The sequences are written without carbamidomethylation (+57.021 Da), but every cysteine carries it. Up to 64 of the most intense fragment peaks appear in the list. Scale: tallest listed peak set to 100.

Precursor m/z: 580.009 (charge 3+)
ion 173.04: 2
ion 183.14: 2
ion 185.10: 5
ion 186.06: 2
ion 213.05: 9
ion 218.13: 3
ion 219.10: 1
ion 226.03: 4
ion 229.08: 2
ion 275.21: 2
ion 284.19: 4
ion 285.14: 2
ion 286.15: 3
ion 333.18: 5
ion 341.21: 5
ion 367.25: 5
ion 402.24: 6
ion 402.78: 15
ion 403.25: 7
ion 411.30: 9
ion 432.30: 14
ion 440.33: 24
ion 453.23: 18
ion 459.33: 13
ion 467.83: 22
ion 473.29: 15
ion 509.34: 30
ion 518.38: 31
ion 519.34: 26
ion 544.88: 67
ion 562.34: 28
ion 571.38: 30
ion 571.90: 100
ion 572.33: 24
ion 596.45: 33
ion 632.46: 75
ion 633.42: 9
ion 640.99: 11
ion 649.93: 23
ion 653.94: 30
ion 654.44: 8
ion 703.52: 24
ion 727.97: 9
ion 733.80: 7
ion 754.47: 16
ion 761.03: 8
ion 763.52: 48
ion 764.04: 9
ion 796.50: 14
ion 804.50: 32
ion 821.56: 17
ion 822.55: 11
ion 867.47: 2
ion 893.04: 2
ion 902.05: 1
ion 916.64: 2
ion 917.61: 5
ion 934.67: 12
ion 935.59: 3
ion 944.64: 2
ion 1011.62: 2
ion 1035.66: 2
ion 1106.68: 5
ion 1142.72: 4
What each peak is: 218.13 y2 | 432.30 y4 | 519.34 y5 | 632.46 y6 | 703.52 y7 | 804.50 y8 | 917.61 y9 | 459.33 y9^2 | 1142.72 y11 | 571.90 y11^2 | 649.93 y13^2 | 727.97 y15^2 | 763.52 y16^2 | 284.19 b3 | 341.21 b4 | 440.33 b5 | 596.45 b7 | 821.56 b9 | 411.30 b9^2 | 934.67 b10 | 467.83 b10^2 | 1035.66 b11 | 518.38 b11^2 | 1106.68 b12 | 653.94 b14^2 | 761.03 b16^2 | 796.50 b17^2 | 640.99 y13-H2O^2 | 754.47 y16-H2O^2 | 509.34 b11-H2O^2 | 544.88 b12-H2O^2 | 633.42 y6 13C | 822.55 b9 13C | 935.59 b10 13C
Rank 1: IVAGVGVPQITAISDVAK
How sure: 0.99
Modifications: none; Intensity explained: 77%; Bonds covered: 13 of 17; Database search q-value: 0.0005; Protein: Inosine-5'-monophosphate dehydrogenase (guaB, A0A1E7YKA4); Location: 307-324; Species: Acidithiobacillus caldus; Stretches of unproven order: I1-V2, G6-V7, P8-Q9, D15-V16

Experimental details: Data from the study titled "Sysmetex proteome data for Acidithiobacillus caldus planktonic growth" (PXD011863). Source species: Acidithiobacillus caldus. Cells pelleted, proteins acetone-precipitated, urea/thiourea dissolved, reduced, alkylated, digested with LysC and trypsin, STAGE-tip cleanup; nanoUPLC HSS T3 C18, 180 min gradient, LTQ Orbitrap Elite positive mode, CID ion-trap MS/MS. The sample: material: planktonic cells. The digest was prepared with trypsin. Data were collected on LTQ Orbitrap Elite. Low-resolution MS/MS; allow 0.5 m/z on fragment masses.